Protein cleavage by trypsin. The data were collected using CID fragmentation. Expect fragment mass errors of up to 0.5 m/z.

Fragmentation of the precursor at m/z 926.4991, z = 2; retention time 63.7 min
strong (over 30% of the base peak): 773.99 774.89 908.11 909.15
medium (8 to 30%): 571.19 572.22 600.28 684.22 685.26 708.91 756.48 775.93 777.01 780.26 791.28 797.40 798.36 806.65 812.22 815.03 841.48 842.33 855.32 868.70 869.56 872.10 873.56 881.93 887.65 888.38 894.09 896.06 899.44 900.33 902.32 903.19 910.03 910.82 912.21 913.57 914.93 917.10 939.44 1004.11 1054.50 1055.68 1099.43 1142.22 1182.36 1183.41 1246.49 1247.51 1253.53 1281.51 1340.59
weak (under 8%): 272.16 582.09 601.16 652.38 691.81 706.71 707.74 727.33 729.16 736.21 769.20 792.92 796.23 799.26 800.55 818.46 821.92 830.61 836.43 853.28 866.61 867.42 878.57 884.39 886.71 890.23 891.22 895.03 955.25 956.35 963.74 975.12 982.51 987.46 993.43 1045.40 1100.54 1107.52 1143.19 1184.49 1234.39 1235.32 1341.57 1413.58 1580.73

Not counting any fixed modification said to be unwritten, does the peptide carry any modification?
The answer is no.

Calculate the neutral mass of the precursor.
It is 1850.984 Da, since (m/z − 1.00728) × 2 gives that value.

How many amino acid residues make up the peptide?
Peptide length = 20 residues.

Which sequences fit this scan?
#1 AVVGNASAGADAALIDALPR (0.99)

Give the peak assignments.
y2 272.16 | y5 or a7 571.19 | b8-H2O 652.38 | y6 684.22 | b9 727.33 | y7 797.40 | y18^2+ 841.48 | y8 868.70 | y19^2+ 891.22 | b11 913.57 | y9 939.44 | y10 1054.50 | b13 1055.68 | y11-H2O 1107.52 | y13 1253.53 | b15 1281.51 | y14 1340.59 | y14 isotope 1341.57 | b18 1580.73

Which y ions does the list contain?
y2, y6, y7, y8, y9, y10, y13, y14, y18 and y19.

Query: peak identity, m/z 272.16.
Identity of m/z 272.16: y2 - the last 2 residues (PR), charge 1+.